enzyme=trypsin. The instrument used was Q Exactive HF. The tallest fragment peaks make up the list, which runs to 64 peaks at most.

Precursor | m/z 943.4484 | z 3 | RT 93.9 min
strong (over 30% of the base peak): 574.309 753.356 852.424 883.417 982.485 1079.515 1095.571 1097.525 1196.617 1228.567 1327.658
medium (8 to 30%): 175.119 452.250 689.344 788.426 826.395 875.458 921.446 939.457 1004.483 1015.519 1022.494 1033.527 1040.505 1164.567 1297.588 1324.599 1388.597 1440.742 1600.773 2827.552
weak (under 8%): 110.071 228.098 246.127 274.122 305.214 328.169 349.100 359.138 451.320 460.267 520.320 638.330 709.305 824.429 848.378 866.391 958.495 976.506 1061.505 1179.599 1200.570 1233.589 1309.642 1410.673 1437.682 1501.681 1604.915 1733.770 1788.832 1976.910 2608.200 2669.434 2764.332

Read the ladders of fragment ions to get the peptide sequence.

Given a precursor m/z of 943.4484 and a charge of 3+, the neutral mass equals 2827.323 Da.

The y series is read from the C-terminus and starts from water plus a proton (19.018):
y1 175.119: +156.101 = R
y3 460.267: +285.148 = a gap (could be E + R, or V + W, in either order)
y4 574.309: +114.042 = N
y6 826.395: +252.086 = a gap (could be D + H, in either order)
y7 883.417: +57.022 = G
y8 982.485: +99.068 = V
y9 1095.571: +113.086 = L/I
y10 1196.617: +101.046 = T
y11 1327.658: +131.041 = M
y12 1440.742: +113.084 = L/I
y13 1600.773: +160.031 = C(+57.02)
y15 1788.832: +188.059 = a gap (could be G + M, in either order)
y17 1976.910: +188.078 = a gap (could be G + M, or S + T, in either order)
The gap from the last y ion to the whole peptide (MH+) is 851.42, which corresponds to a gap that this step does not resolve

Stepping through the b ions from the N-terminus, beginning from a proton (1.007):
b1 452.250: +451.243 = M(+15.99) with the terminal +304.21
b2 638.330: +186.080 = W
b3 753.356: +115.026 = D
b4 852.424: +99.068 = V
b5 939.457: +87.033 = S
b6 1040.505: +101.048 = T
b7 1097.525: +57.020 = G
b8 1228.567: +131.042 = M
b9 1388.597: +160.030 = C(+57.02)
b10 1501.681: +113.084 = L/I
b12 1733.770: +232.089 = a gap (could be M + T, in either order)

Sequence with mass gaps: (tmtpro)-M(ox)WDVSTGMC(cam)LMTLVG(252.086 Da)N(285.148 Da)R. L stands for leucine or isoleucine, which have the same mass.

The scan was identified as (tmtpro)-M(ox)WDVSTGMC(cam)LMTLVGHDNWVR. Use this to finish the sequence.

252.086 Da is HD, whose residues add up to 252.086.
285.148 Da is WV, whose residues add up to 285.148.
Total: 2827.324 Da calculated, 2827.323 Da from the precursor.

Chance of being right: 99%
What each peak is: 883.417 y7, 982.485 y8, 1196.617 y10, 852.424 b4, 1079.515 b7-H2O, 1327.658 y11, 753.356 b3, 1095.571 y9, 1097.525 b7, 1228.567 b8, 574.309 y4, 939.457 b5, 826.395 y6, 1440.742 y12, 1600.773 y13, 1388.597 b9, 1033.527 b7-CH4SO, 1040.505 b6, 788.426 b4-CH4SO, 175.119 y1, 1164.567 b8-CH4SO, 1022.494 b6-H2O, 452.250 b1, 875.458 b5-CH4SO, 921.446 b5-H2O, 1324.599 b9-CH4SO, 110.071 immonium H, 1309.642 y11-H2O, 1788.832 y15, 1501.681 b10, 1061.505 b16-H2O²⁺, 824.429 a4, 246.127 int C(cam)L-CO, 638.330 b2, 274.122 int C(cam)L, 976.506 b6-CH4SO, 349.100 int GMC(cam), 1179.599 y10-NH3, 866.391 y7-NH3, 1976.910 y17, 1437.682 b10-CH4SO, 1200.570 a8, 460.267 y3, 1733.770 b12, 305.214 intact tag